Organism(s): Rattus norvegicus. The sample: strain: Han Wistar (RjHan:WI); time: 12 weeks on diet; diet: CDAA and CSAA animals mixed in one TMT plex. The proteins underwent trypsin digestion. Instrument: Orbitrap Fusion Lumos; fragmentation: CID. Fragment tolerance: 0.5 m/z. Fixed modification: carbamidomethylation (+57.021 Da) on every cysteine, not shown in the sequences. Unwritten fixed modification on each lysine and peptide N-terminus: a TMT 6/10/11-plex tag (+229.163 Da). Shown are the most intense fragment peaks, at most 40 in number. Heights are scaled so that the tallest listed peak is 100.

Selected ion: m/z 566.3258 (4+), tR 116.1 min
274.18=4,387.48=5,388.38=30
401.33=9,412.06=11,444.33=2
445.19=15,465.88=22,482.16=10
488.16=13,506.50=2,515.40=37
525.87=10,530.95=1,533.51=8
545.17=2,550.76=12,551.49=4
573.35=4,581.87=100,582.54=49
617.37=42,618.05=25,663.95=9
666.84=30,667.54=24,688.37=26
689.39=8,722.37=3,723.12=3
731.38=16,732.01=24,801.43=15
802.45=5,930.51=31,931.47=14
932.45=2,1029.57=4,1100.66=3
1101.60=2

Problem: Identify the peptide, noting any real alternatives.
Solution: TIEDIEVAPPKAHEVR - 99%

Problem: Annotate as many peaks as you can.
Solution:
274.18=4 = y2,387.48=5 = unknown,388.38=30 = y8 3+
401.33=9 = b5 2+,412.06=11 = y9 3+,444.33=2 = b2
445.19=15 = y10 3+,465.88=22 = b6 2+,482.16=10 = y11-H2O 3+
488.16=13 = y11 3+,506.50=2 = unknown,515.40=37 = b7 2+
525.87=10 = y12 3+,530.95=1 = unknown,533.51=8 = y7 2+
545.17=2 = unknown,550.76=12 = b8 2+,551.49=4 = unknown
573.35=4 = b3,581.87=100 = y8 2+,582.54=49 = unknown
617.37=42 = y9 2+,618.05=25 = unknown,663.95=9 = b14 3+
666.84=30 = y10 2+,667.54=24 = unknown,688.37=26 = b4
689.39=8 = b4 isotope,722.37=3 = y11-H2O 2+,723.12=3 = unknown
731.38=16 = y11 2+,732.01=24 = unknown,801.43=15 = b5
802.45=5 = b5 isotope,930.51=31 = b6 or b13 2+,931.47=14 = unknown
932.45=2 = unknown,1029.57=4 = b7,1100.66=3 = b8
1101.60=2 = b8 isotope

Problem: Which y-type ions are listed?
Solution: y2, y7, y8, y9, y10, y11 and y12.

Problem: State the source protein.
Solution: Alcohol dehydrogenase 1 (Adh1, P06757), residues 23 to 38 (shared; other genes: 2).